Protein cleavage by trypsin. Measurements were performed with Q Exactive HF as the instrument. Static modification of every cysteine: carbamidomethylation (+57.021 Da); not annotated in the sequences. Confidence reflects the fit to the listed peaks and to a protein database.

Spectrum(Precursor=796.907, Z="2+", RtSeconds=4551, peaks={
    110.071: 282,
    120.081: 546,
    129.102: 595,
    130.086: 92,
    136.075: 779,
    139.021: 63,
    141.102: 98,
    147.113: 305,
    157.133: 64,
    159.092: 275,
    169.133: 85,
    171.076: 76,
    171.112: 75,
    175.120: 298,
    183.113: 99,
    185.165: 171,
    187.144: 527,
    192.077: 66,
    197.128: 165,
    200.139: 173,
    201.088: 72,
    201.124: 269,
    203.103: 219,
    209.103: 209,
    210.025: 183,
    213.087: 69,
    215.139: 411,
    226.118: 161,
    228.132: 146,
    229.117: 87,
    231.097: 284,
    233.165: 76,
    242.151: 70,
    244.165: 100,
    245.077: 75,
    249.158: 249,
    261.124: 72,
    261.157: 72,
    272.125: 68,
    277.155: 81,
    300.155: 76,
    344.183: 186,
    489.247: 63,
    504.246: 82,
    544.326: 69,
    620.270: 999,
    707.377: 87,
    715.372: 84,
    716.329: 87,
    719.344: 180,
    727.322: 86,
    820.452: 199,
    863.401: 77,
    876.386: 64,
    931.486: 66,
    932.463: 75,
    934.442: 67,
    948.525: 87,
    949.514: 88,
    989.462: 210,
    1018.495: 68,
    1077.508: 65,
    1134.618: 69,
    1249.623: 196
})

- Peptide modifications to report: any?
  Nope.

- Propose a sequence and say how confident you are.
  TELDWQLYQLQR
Confidence: confident, 99%

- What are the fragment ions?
  y1+	175.120
y4+	544.326
y5+	707.377
y6+	820.452
y7+	948.525
y8+	1134.618
y9+	1249.623
b2+	231.097
b3+	344.183
y7-NH3+	931.486
b2-H2O+	213.087
a2+	203.103
imm(Y)	136.075
imm(W)	159.092